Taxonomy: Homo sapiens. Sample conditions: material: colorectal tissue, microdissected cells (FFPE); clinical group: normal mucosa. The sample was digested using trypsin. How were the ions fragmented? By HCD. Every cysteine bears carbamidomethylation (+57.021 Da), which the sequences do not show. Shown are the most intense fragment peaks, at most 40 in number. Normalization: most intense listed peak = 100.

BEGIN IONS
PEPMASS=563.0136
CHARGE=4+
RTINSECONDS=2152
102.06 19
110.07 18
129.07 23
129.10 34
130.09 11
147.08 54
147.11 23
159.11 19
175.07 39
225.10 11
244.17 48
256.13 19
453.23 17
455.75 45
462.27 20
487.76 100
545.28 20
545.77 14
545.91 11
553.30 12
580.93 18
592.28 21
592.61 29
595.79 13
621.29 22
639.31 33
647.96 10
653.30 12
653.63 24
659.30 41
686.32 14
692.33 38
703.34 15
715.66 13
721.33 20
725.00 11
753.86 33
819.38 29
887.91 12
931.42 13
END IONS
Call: SSVNSHMTQSTDSRQQSGSPK
Est. probability: 99%
Modified residues: none
Monoisotopic mass: 2248.0138 Da
Matched intensity: 69%
Bonds covered: 15 of 20
Residues whose order the peaks leave open: T11-D12, S13-Q16, G18-S19
Fragment assignments: 110.07 (imm H) | 129.10 (y1-H2O) | 130.09 (y1-NH3) | 147.08 (a2) | 147.11 (y1) | 175.07 (b2) | 225.10 (internal SH) | 244.17 (y2) | 256.13 (b3-H2O) | 487.76 (y9++) | 592.28 (y16+++) | 592.61 (y16+++ 13C) | 595.79 (y11++) | 621.29 (y17+++) | 639.31 (y12++) | 659.30 (y18+++) | 692.33 (y19+++) | 703.34 (y13++) | 721.33 (y20+++) | 753.86 (y14++) | 819.38 (y15++) | 887.91 (b16++) | 931.42 (b17++)